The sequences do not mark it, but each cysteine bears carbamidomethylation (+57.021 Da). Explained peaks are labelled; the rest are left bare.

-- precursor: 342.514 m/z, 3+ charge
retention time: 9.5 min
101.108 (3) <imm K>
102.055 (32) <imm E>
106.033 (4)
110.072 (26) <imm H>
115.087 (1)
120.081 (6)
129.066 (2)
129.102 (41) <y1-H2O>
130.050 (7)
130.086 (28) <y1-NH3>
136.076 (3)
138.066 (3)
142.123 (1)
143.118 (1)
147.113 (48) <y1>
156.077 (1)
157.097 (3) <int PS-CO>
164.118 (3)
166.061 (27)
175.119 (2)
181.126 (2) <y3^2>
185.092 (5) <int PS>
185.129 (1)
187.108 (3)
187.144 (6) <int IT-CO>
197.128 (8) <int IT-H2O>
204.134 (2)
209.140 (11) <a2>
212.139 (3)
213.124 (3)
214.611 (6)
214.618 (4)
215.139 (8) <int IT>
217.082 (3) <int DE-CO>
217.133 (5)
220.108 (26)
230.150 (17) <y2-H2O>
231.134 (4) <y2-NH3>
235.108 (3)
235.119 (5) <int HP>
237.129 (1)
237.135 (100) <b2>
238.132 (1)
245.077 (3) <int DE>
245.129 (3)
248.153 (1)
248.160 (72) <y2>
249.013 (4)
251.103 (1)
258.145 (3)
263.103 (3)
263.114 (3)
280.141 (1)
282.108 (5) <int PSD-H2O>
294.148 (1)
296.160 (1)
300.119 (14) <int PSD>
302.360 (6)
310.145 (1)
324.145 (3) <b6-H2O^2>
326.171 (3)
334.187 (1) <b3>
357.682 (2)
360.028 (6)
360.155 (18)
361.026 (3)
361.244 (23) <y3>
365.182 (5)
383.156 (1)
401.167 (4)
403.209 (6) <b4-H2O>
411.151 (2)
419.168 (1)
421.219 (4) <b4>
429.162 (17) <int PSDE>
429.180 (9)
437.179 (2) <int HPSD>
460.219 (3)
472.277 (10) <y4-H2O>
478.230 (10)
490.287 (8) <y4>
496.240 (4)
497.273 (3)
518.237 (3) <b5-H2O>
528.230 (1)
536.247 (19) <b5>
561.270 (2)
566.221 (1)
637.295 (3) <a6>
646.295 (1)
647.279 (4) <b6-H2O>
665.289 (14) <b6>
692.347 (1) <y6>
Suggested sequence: VHPSDEITK 0.99
PTMs: none; Backbone bonds with an ion: 7 of 8; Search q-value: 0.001; Residues whose order the peaks leave open: V1-H2

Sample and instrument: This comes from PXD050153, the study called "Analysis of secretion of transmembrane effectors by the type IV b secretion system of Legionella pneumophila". Species: Legionella pneumophila. The digestion used trypsin. Instrument: Q Exactive (fragmentation by HCD).